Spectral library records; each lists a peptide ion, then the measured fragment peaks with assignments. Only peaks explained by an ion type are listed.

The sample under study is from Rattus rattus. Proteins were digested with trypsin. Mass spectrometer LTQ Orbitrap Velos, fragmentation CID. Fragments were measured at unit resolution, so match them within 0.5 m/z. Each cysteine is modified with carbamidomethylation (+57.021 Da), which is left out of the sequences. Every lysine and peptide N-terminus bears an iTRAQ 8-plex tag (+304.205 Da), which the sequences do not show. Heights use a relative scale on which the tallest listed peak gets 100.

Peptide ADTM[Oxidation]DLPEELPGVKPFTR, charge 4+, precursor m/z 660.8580
376.32=2.8 [b1]
427.84=8.7 [b5++]
476.99=2.7 [y5++]
484.41=9.8 [b6++]
491.34=2.8 [b2]
520.31=5.7 [y4]
521.34=1.5 [y4 isotope]
558.89=46.7 [y12+++]
592.30=2.0 [b3]
603.59=42.4 [y8++]
718.60=7.0 [b10++]
724.68=5.6 [y10++]
789.26=4.7 [y11++]
837.77=100.0 [y12++]
854.46=29.3 [b5]
855.45=8.0 [b5 isotope]
951.51=2.4 [y14++]
967.52=31.5 [b6]
968.55=11.8 [b6 isotope]
Estimated probability: 99%

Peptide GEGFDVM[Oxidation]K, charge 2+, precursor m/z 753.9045
362.34=15.3 [b1]
451.40=18.5 [y1]
491.34=34.9 [b2]
695.48=14.5 [b4]
697.51=42.0 [y3]
698.60=9.5 [y3 isotope]
810.47=100.0 [b5]
811.47=27.7 [b5 isotope]
909.56=27.6 [b6]
910.63=9.5 [b6 isotope]
1016.67=21.1 [y6]
1017.60=9.6 [y6 isotope]
1056.56=13.6 [b7]
Estimated probability: 99%

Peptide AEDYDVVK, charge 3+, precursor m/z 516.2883
275.85=11.2 [y2++]
376.37=6.7 [b1]
449.74=9.2 [b5++]
451.41=100.0 [y1]
452.39=14.6 [y1 isotope]
549.07=23.1 [b7++]
550.41=74.7 [y2]
551.43=13.7 [y2 isotope]
620.39=7.3 [b3]
649.54=4.0 [y3]
898.53=23.0 [b5]
899.57=8.7 [b5 isotope]
997.64=15.5 [b6]
998.59=6.4 [b6 isotope]
Estimated probability: 99%

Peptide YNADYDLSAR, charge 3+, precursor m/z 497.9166
175.14=7.0 [y1]
246.25=27.3 [y2]
291.88=9.8 [b2++]
327.37=23.2 [b3++]
333.31=100.0 [y3]
362.94=13.4 [y6++]
420.41=6.5 [y7++]
440.41=3.2 [a1]
446.32=77.1 [y4]
447.30=25.8 [y4 isotope]
457.25=8.2 [b5-H2O++]
466.33=6.8 [b5++]
468.33=47.4 [b1]
469.29=8.8 [b1 isotope]
523.94=9.8 [b6++]
561.34=90.4 [y5]
562.34=26.5 [y5 isotope]
580.48=10.6 [b7++]
582.36=35.8 [b2]
583.35=9.4 [b2 isotope]
635.39=2.6 [b3-H2O]
653.43=20.0 [b3]
654.44=5.5 [b3 isotope]
724.47=24.1 [y6]
725.41=11.4 [y6 isotope]
751.43=4.1 [b4-NH3]
768.49=42.8 [b4]
769.50=15.3 [b4 isotope]
839.46=11.4 [y7]
840.46=4.8 [y7 isotope]
910.52=2.5 [y8]
1046.51=6.8 [b6]
1047.57=3.4 [b6 isotope]
Estimated probability: 99%

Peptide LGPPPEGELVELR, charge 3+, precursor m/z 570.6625
175.21=3.7 [y1]
286.78=22.2 [b3++]
288.28=18.2 [y2]
335.43=11.8 [b4++]
417.35=48.6 [y3]
418.38=58.0 [b1]
419.44=7.4 [b1 isotope]
475.36=100.0 [b2]
476.48=18.4 [b2 isotope]
516.30=84.2 [y4]
517.35=19.9 [y4 isotope]
541.36=54.0 [b8++]
598.00=64.4 [b9++]
618.56=52.1 [y11++]
629.47=38.2 [y5]
630.39=12.3 [y5 isotope]
647.20=72.1 [y12++ or b10++]
669.42=6.2 [b4]
711.89=12.7 [b11++]
740.49=14.4 [y6-H2O]
758.49=8.6 [y6]
759.64=4.5 [y6 isotope]
768.71=10.5 [b12++]
815.56=27.4 [y7]
816.57=7.6 [y7 isotope]
895.48=17.5 [b6]
896.49=4.3 [b6 isotope]
944.64=6.2 [y8]
945.63=3.7 [y8 isotope]
952.53=3.7 [b7]
1041.60=29.2 [y9]
1042.70=13.9 [y9 isotope]
1081.63=25.4 [b8]
1082.67=8.4 [b8 isotope]
1138.64=8.2 [y10]
1139.67=4.7 [y10 isotope]
1194.72=4.2 [b9]
Estimated probability: 99%

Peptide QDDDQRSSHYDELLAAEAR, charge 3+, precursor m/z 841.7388
246.19=26.9 [y2]
433.39=8.9 [b1]
434.46=1.7 [b1 isotope]
517.29=4.7 [y5]
548.32=21.8 [b2]
549.40=4.3 [b2 isotope]
630.50=5.7 [y6]
663.36=19.4 [b3]
664.42=7.4 [b3 isotope]
743.58=5.5 [y7]
769.14=3.1 [b10++]
778.44=100.0 [b4]
779.41=36.2 [b4 isotope]
809.52=3.4 [y14++]
854.55=3.1 [y8-H2O]
855.50=3.2 [y8-NH3]
872.57=39.6 [y8]
891.12=5.3 [b12++]
931.25=5.7 [y16++]
947.70=3.8 [b13++]
987.74=8.2 [y9]
988.75=9.4 [y17++]
1139.77=3.9 [b17++]
1150.80=2.7 [y10]
1461.81=3.4 [y13]
Estimated probability: 99%